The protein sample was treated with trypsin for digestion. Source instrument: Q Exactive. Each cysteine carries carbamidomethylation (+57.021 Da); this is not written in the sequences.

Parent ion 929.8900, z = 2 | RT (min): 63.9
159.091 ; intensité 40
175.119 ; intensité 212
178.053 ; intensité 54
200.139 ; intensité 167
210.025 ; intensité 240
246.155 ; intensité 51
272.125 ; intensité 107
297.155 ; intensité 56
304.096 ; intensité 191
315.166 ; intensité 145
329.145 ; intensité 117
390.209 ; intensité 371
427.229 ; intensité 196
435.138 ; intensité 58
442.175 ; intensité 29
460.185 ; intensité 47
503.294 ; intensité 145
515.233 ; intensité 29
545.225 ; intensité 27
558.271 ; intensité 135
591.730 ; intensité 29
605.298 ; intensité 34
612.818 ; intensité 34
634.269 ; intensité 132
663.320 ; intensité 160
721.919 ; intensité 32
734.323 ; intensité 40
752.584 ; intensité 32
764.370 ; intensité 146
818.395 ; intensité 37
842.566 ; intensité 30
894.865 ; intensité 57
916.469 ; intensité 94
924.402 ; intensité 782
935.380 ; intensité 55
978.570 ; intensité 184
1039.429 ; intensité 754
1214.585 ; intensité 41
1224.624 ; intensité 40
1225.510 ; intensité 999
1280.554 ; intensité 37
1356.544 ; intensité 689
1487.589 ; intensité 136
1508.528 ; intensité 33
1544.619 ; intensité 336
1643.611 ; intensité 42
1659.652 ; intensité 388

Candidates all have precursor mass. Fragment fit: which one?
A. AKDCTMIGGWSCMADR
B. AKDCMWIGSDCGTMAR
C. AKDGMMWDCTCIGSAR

Choice C, AKDGMMWDCTCIGSAR.

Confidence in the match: very high
Peak labels: 159.091 (Imm-W); 175.119 (y1); 200.139 (b2); 246.155 (y2); 297.155 (b3-H2O); 304.096 (int DGM); 315.166 (b3); 390.209 (y4); 435.138 (int DGMM); 503.294 (y5); 634.269 (b6); 663.320 (y6); 764.370 (y7); 924.402 (y8); 935.380 (b8); 1039.429 (y9); 1225.510 (y10); 1356.544 (y11); 1487.589 (y12); 1544.619 (y13); 1659.652 (y14)